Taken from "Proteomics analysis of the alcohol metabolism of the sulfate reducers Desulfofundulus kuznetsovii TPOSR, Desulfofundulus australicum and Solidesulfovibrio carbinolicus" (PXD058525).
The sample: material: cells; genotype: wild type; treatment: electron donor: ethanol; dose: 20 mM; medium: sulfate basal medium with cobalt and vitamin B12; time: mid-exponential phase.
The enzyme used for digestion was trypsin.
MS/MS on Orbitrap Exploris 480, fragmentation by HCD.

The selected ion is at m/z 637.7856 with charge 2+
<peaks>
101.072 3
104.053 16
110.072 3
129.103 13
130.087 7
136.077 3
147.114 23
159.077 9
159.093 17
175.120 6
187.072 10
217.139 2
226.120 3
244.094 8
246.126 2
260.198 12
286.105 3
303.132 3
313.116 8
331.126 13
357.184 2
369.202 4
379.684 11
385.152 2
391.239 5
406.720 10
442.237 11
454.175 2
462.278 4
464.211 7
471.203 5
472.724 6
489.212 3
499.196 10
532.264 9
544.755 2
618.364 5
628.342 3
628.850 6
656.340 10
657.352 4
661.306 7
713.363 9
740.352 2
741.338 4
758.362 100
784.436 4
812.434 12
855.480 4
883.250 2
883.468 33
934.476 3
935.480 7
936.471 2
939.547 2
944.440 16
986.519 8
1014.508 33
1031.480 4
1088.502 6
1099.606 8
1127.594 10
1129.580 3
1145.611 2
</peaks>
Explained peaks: H immonium at 110.072, Y immonium at 136.077, a2 at 159.077, W immonium at 159.093, y1 at 175.120, b2 at 187.072, b3 at 244.094, a4 at 303.132, b4-H2O at 313.116, b4 at 331.126, y3 at 369.202, y6 2+ at 379.684, y7-NH3 2+ at 464.211, y7 2+ at 472.724, b5-H2O at 499.196, y4 at 532.264, y9 2+ at 544.755, y5 at 661.306, y6-H2O at 740.352, y6-NH3 at 741.338, y6 at 758.362, y7 at 944.440, y8 at 1031.480, y9 at 1088.502
Proposed peptide: DAGSWPEYGHR [99%]
Mods: none; Chemical formula: C56H75N17O18; Theoretical neutral mass: 1273.5476 Da; Precursor error: +7.1 ppm; Protein: Aminotransferase (C3Y92_05375, A0A4P6HHU7); Observed mass: 1273.557 Da; Residues whose order the peaks leave open: D1-A2, G9-H10
Probably mixed in: RLSSPDGVAMIK (2+), giving y1 at 147.114, y2 at 260.198, y3 at 391.239, y4 at 462.278, y6 at 618.364, b6 at 656.340, b7 at 713.363, b8 at 812.434, b9 at 883.468, b10 at 1014.508, b11 at 1127.594